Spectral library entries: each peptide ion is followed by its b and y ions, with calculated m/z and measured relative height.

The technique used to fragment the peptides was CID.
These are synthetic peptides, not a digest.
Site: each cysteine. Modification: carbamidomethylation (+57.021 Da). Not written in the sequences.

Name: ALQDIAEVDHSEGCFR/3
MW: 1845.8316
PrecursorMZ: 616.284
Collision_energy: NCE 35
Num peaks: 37
175.119 1 y1
185.128 3 b2
241.613 1 y3^2+
270.123 1 y4^2+
313.187 4 b3
322.187 1 y2
378.161 1 y6^2+
428.214 6 b4
446.690 3 y7^2+
482.218 3 y3
504.204 7 y8^2+
539.240 5 y4
541.298 17 b5
553.738 7 y9^2+
590.286 8 b11^2+
612.335 1 b6
653.778 69 y11^2+
654.807 16 b12^2+
668.282 2 y5
683.318 1 b13^2+
710.320 16 y12^2+
741.378 3 b7
755.314 8 y6
763.333 3 b14^2+
767.833 68 y13^2+
831.862 100 y14^2+
840.446 2 b8
888.404 1 y15^2+
892.373 1 y7
955.473 1 b9
1007.400 1 y8
1092.532 1 b10
1106.468 1 y9
1179.564 1 b11
1235.511 1 y10
1306.548 1 y11
1308.607 1 b12

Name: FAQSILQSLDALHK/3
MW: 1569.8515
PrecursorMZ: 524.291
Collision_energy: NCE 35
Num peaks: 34
147.113 1 y1
199.132 1 y3^2+
219.113 12 b2
234.650 1 y4^2+
284.172 1 y2
292.164 1 y5^2+
347.171 4 b3
348.706 1 y6^2+
392.222 2 y7^2+
397.256 1 y3
434.203 1 b4
456.251 3 y8^2+
468.293 2 y4
512.793 18 y9^2+
547.287 2 b5
569.335 4 y10^2+
583.320 5 y5
612.851 48 y11^2+
660.372 4 b6
676.880 100 y12^2+
696.404 2 y6
712.399 16 y13^2+
712.880 12 b13^2+
783.436 6 y7
788.430 1 b7
875.462 1 b8
911.495 2 y8
988.546 1 b9
1024.579 1 y9
1103.573 1 b10
1137.663 1 y10
1174.610 1 b11
1224.695 1 y11
1287.694 1 b12

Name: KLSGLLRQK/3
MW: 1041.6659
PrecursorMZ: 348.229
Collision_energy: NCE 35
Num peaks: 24
138.089 1 y2^2+
147.113 2 y1
165.113 1 b3^2+
216.140 1 y3^2+
242.186 1 b2
250.166 1 b5^2+
272.682 2 y4^2+
275.171 1 y2
306.708 1 b6^2+
329.218 2 b3
329.224 2 y5^2+
357.735 4 y6^2+
384.758 1 b7^2+
386.240 1 b4
401.251 45 y7^2+
431.272 3 y3
457.793 100 y8^2+
499.324 1 b5
544.357 2 y4
612.408 1 b6
657.441 1 y5
714.462 1 y6
768.509 1 b7
801.494 1 y7

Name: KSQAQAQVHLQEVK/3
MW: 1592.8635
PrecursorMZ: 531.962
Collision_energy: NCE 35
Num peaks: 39
188.116 1 y3^2+
208.119 1 b4^2+
216.134 1 b2
246.181 21 y2
252.145 1 y4^2+
272.148 1 b5^2+
307.666 2 b6^2+
308.687 1 y5^2+
344.193 1 b3
371.696 2 b7^2+
375.224 1 y3
377.216 9 y6^2+
415.230 2 b4
421.230 1 b8^2+
426.751 3 y7^2+
489.759 9 b9^2+
503.282 4 y4
526.298 36 y9^2+
543.289 2 b5
546.301 3 b10^2+
590.328 3 y10^2+
610.331 9 b11^2+
614.326 3 b6
616.366 9 y5
625.846 11 y11^2+
674.852 100 b12^2+
689.875 4 y12^2+
724.386 24 b13^2+
733.392 68 y13^2+
742.384 4 b7
753.425 10 y6
841.453 5 b8
852.494 4 y7
978.512 1 b9
980.552 1 y8
1051.589 1 y9
1091.596 1 b10
1179.648 1 y10
1250.685 1 y11

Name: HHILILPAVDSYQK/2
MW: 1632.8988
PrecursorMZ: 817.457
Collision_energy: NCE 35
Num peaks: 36
275.125 27 b2
275.171 27 y2
388.209 15 b3
405.703 1 y7^2+
412.761 1 b7^2+
438.235 2 y3
448.279 1 b8^2+
454.230 1 y8^2+
497.813 1 b9^2+
501.293 16 b4
525.267 18 y4
555.327 1 b10^2+
567.314 1 y10^2+
598.843 1 b11^2+
614.377 38 b5
640.294 7 y5
680.375 1 b12^2+
680.398 1 y12^2+
727.461 68 b6
739.362 5 y6
744.404 8 b13^2+
748.927 69 y13^2+
810.399 2 y7
824.514 1 b7
895.551 3 b8
907.452 97 y8
994.620 7 b9
1020.536 66 y9
1109.647 17 b10
1133.620 42 y10
1196.679 2 b11
1246.704 78 y11
1359.742 100 b12
1359.788 100 y12
1487.801 2 b13
1496.847 2 y13

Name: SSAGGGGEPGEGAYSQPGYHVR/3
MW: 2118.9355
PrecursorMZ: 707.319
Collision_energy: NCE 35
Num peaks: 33
246.108 1 b3
274.187 2 y2
303.130 9 b4
316.169 1 y5^2+
360.151 5 b5
364.696 15 y6^2+
411.246 6 y3
417.173 2 b6
472.241 3 y8^2+
474.194 2 b7
553.773 6 y9^2+
574.310 4 y4
589.291 5 y10^2+
603.237 26 b8
631.331 3 y5
682.323 3 y12^2+
700.290 3 b9
728.384 31 y6
757.311 1 b10
759.360 84 y14^2+
856.442 5 y7
886.354 5 b11
909.414 100 y18^2+
923.885 3 b20^2+
943.375 7 b12
943.474 7 y8
1014.412 6 b13
1106.538 2 y9
1177.476 7 b14
1177.575 7 y10
1234.596 1 y11
1264.508 1 b15
1392.566 1 b16

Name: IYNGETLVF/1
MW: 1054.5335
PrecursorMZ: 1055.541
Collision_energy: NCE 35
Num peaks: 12
378.239 1 y3
391.198 1 b3
448.219 1 b4
479.286 1 y4
577.262 5 b5
608.329 1 y5
665.350 2 y6
678.309 7 b6
779.393 3 y7
791.393 36 b7
890.462 100 b8
942.457 1 y8

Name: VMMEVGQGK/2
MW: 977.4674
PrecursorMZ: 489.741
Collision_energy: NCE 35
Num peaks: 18
147.113 1 y1
195.111 1 y4^2+
204.134 5 y2
231.116 25 b2
244.645 1 y5^2+
309.166 1 y6^2+
332.193 3 y3
362.157 5 b3
374.687 11 y7^2+
389.214 20 y4
440.207 6 y8^2+
590.268 9 b5
617.325 19 y6
647.289 3 b6
748.366 100 y7
775.348 5 b7
832.369 1 b8
879.406 5 y8

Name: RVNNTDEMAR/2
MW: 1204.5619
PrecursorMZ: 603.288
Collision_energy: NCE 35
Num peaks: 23
175.119 6 y1
246.156 4 y2
256.177 5 b2
293.159 1 b5^2+
311.137 1 y5^2+
361.661 1 y6^2+
370.220 2 b3
377.197 26 y3
415.194 3 b7^2+
484.263 3 b4
506.239 100 y4
516.232 3 b9^2+
525.238 4 y9^2+
585.310 39 b5
621.266 4 y5
700.337 92 b6
722.314 5 y6
829.380 29 b7
836.357 41 y7
950.400 6 y8
960.420 16 b8
1031.458 21 b9
1049.468 11 y9

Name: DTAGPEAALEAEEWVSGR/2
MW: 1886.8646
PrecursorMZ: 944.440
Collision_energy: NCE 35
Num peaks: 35
288.119 3 b3
319.172 36 y3
345.140 4 b4
418.241 21 y4
442.193 4 b5
571.236 7 b6
588.288 9 y10^2+
604.320 58 y5
642.273 30 b7
659.325 12 y12^2+
713.310 30 b8
733.363 49 y6
772.373 61 y14^2+
800.884 41 y15^2+
826.394 40 b9
836.402 59 y16^2+
862.405 82 y7
886.926 79 y17^2+
933.442 92 y8
955.437 15 b10
1026.474 34 b11
1062.485 100 y9
1155.516 34 b12
1175.569 85 y10
1246.606 91 y11
1284.559 30 b13
1317.643 29 y12
1446.686 4 y13
1470.638 22 b14
1543.739 10 y14
1569.707 36 b15
1600.760 8 y15
1656.739 19 b16
1671.797 1 y16
1713.760 16 b17

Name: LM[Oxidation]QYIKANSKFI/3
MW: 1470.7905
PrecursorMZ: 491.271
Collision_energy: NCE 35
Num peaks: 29
204.136 1 y3^2+
247.652 1 y4^2+
261.127 23 b2
279.170 14 y2
340.192 2 y6^2+
389.185 6 b3
397.217 1 b6^2+
404.240 20 y7^2+
407.265 2 y3
432.736 8 b7^2+
460.782 19 y8^2+
494.297 1 y4
533.273 5 b9^2+
542.313 38 y9^2+
552.249 8 b4
597.321 34 b10^2+
606.343 100 y10^2+
608.340 8 y5
665.333 10 b5
670.855 14 b11^2+
679.860 67 y11^2+
793.428 1 b6
807.472 4 y7
864.465 1 b7
920.556 2 y8
978.508 1 b8
1065.540 1 b9
1083.620 1 y9
1211.678 1 y10

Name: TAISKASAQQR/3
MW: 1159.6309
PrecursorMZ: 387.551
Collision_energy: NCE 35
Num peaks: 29
152.092 1 y2^2+
173.092 11 b2
175.119 1 y1
216.122 1 y3^2+
251.155 1 b5^2+
251.640 1 y4^2+
286.176 2 b3
295.156 1 y5^2+
303.178 1 y2
330.190 3 b7^2+
330.675 3 y6^2+
365.708 1 b8^2+
373.208 1 b4
394.722 1 y7^2+
429.738 1 b9^2+
431.236 1 y3
438.238 12 y8^2+
493.767 1 b10^2+
494.780 100 y9^2+
501.303 1 b5
502.273 1 y4
530.299 4 y10^2+
572.340 1 b6
589.305 1 y5
659.372 1 b7
660.342 1 y6
730.409 1 b8
788.437 1 y7
875.469 1 y8